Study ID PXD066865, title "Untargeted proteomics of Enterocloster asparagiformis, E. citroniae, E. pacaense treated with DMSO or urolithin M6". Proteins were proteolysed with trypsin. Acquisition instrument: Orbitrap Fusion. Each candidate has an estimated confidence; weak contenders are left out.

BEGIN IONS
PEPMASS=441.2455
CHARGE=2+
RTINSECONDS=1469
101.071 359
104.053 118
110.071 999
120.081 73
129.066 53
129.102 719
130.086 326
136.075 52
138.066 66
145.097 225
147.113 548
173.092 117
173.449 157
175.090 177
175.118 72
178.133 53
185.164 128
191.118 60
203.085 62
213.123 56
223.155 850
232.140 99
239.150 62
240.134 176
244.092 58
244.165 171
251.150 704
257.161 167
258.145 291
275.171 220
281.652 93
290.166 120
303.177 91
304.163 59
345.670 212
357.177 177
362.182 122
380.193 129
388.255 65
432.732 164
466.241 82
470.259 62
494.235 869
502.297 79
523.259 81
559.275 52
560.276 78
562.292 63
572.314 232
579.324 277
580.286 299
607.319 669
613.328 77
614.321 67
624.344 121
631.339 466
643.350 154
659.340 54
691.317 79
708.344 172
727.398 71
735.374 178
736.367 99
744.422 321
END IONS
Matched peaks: 147.113 = y1; 275.171 = y2; 388.255 = y3; 502.297 = y4; 631.339 = y5; 744.422 = y6; 251.150 = b2; 380.193 = b3; 494.235 = b4; 607.319 = b5; 304.163 = b5^2+; 735.374 = b6; 129.102 = y1-H2O; 130.086 = y1-NH3; 257.161 = y2-H2O; 258.145 = y2-NH3; 613.328 = y5-H2O; 727.398 = y6-NH3; 362.182 = b3-H2O; 223.155 = a2; 466.241 = a4; 579.324 = a5; 432.732 = precursor-NH3^2+; 244.092 = internal EN; 357.177 = internal IEN; 470.259 = internal IENI; 101.071 = imm(Q); 110.071 = imm(H)
Match: HIENIQK, firm, 99%
Chemical formula: C38H64N12O12
Matched intensity: 69%
Bonds covered: 6 of 6
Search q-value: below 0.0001